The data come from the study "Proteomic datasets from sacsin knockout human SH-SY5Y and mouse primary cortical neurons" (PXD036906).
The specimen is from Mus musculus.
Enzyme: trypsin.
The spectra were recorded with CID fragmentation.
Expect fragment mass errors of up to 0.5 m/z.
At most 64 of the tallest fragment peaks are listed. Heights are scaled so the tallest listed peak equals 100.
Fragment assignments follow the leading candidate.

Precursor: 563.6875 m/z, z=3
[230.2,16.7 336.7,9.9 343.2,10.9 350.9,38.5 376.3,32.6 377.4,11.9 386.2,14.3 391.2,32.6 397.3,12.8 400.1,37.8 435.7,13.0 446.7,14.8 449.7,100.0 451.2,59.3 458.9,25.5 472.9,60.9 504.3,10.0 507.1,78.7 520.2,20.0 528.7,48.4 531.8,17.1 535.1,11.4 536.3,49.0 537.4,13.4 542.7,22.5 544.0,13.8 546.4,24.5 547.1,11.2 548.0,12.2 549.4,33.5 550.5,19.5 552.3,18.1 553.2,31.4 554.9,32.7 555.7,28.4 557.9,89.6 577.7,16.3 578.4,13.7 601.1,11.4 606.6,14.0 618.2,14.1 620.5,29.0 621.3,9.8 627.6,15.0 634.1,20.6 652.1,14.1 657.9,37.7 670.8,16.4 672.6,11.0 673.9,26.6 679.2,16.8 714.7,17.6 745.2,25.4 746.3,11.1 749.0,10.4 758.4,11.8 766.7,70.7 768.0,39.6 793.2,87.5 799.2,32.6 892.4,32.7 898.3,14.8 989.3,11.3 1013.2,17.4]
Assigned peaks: 535.1 y5, 892.4 y8 +FPL, 446.7 y8(2+), 673.9 y10(2+) +K[TMT6plex]P, 449.7 y10(3+), 343.2 b1 +[TMT6plex]-I, 350.9 b2(2+) +K[TMT6plex], 472.9 b4(2+) +PF, 578.4 b6(2+) +PL, 627.6 b7(2+) +V, 670.8 b8(2+) +S, 714.7 b9(2+) +S, 672.6 a2, 557.9 parent-H2O(3+)
Best match: [TMT6plex]-IK[TMT6plex]PFPLVSSSR
Probability: 99%
Modified residues: a TMT 6/10/11-plex tag on the N-terminus and a TMT 6/10/11-plex tag on K2; Molecular formula: C73[13C]8H135N17[15N]2O19; Calculated mass: 1688.0391 Da; Precursor mass error: +0.9 ppm; Cleavages seen: 8 of 10; Source protein: Rho guanine nucleotide exchange factor 26 (Arhgef26, D3YYY8); Organism: Mus musculus; Order not shown by the fragments: P5-L6, S10-R11